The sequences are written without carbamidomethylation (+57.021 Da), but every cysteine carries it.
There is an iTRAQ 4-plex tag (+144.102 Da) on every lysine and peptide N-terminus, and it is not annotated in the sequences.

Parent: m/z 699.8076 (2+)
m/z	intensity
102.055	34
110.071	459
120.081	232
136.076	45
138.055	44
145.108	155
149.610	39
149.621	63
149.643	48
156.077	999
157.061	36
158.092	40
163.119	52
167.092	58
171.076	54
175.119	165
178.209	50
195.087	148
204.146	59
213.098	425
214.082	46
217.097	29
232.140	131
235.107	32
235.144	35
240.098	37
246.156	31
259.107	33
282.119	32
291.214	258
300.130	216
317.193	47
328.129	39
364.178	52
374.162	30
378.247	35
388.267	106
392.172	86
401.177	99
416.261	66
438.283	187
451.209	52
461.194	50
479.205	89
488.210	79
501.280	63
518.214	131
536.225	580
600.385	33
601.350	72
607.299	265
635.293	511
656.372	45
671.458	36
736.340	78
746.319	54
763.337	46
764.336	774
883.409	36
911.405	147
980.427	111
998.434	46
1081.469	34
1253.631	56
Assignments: [(156.08, "y1 +H"), (213.10, "y2 +G"), (300.13, "y3 +S"), (401.18, "y4 +T"), (488.21, "y5 +S"), (232.14, "b1 +S"), (392.17, "b2 +C"), (479.21, "b3 +S"), (536.23, "b4 +G"), (635.29, "b5 +V"), (764.34, "b6 +E"), (911.41, "b7 +F"), (998.43, "b8 +S"), (195.09, "y2-H2O"), (282.12, "y3-H2O"), (374.16, "b2-H2O"), (461.19, "b3-H2O"), (518.21, "b4-H2O"), (746.32, "b6-H2O"), (980.43, "b8-H2O"), (1081.47, "b9-H2O"), (204.15, "a1"), (364.18, "a2"), (451.21, "a3"), (607.30, "a5"), (736.34, "a6"), (883.41, "a7"), (217.10, "int(FS-H2O)"), (235.11, "int(FS)"), (102.06, "imm. E"), (110.07, "imm. H"), (120.08, "imm. F"), (145.11, "cleaved tag")]
First choice: SCSGVEFSTSGH (prob. 99%)
Chemical formula: C54[13C]3H87N16[15N]O22S
Explained intensity: 76%
Cleavages seen: 11 of 11
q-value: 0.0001
Termini: one end was not made by the enzyme

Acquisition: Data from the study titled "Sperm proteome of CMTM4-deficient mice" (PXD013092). This sample is of Mus musculus origin. Experimental condition: material: sperm; itraq mix: Cmtm4 knockout and wild type. Protease: trypsin. Spectrometer: Q Exactive.